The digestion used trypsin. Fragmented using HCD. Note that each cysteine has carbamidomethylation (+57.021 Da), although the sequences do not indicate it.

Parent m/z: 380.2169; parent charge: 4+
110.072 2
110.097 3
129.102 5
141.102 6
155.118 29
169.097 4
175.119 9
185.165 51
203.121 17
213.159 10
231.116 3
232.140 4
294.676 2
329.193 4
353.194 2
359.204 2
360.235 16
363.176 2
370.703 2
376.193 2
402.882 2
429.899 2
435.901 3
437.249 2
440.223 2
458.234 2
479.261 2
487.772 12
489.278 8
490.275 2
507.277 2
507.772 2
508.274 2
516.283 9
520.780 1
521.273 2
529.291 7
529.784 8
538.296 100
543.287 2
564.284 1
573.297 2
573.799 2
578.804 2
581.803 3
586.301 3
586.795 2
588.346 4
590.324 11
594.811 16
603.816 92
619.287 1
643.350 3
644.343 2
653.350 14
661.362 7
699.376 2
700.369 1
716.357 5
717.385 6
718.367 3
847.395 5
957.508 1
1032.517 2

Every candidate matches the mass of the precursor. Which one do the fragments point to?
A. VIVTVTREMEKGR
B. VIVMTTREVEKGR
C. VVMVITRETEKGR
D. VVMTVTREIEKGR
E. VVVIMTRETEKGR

B.

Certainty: 99%
Fragment matches:
y1	175.119
a2	185.165
internal-VM-CO	203.121
b2	213.159
internal-VM	231.116
y2	232.140
y5²⁺	294.676
internal-TTR	359.204
y3	360.235
y10³⁺	402.882
y11³⁺	435.901
y7²⁺	437.249
y8-NH3²⁺	479.261
y8²⁺	487.772
y4	489.278
y9-H2O²⁺	529.291
y9-NH3²⁺	529.784
y9²⁺	538.296
y5	588.346
y10-H2O²⁺	594.811
y10²⁺	603.816
y11-H2O²⁺	644.343
y11²⁺	653.350
y6-H2O	699.376
y6	717.385
y8-NH3	957.508